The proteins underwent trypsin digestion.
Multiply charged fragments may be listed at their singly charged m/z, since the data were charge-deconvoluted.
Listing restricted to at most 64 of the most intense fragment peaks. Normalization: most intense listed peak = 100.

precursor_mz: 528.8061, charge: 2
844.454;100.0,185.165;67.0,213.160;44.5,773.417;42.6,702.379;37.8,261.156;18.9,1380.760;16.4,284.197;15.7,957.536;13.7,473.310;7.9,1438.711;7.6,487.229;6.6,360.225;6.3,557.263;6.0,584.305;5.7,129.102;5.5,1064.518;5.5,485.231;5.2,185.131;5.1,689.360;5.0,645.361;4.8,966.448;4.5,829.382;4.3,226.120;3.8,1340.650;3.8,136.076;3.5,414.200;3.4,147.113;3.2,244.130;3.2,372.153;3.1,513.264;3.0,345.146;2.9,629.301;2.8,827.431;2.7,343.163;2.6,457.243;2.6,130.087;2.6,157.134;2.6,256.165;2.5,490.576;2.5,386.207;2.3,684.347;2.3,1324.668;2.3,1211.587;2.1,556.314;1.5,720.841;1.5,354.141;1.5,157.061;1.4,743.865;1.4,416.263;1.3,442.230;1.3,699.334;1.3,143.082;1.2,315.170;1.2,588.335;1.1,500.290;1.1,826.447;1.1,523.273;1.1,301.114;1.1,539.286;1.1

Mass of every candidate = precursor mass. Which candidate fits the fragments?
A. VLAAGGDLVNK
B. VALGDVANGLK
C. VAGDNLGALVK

VLAAGGDLVNK, labeled A. Matches among the b and y ions: 13 for A, 4 for B and 3 for C.

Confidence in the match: 99%
Assigned peaks: 129.102 [y1-H2O] | 130.087 [y1-NH3] | 143.082 [AA internal] | 147.113 [y1] | 157.134 [LA-CO internal] | 185.131 [LA internal] | 185.165 [a2] | 213.160 [b2] | 244.130 [y2-NH3] | 256.165 [LAA internal] | 261.156 [y2] | 284.197 [b3] | 301.114 [AGGD internal] | 343.163 [GGDL internal] | 360.225 [y3] | 442.230 [DLVN internal] | 473.310 [y4] | 584.305 [b7] | 588.335 [y5] | 645.361 [y6] | 702.379 [y7] | 773.417 [y8] | 826.447 [y9-H2O] | 827.431 [y9-NH3] | 844.454 [y9] | 957.536 [y10]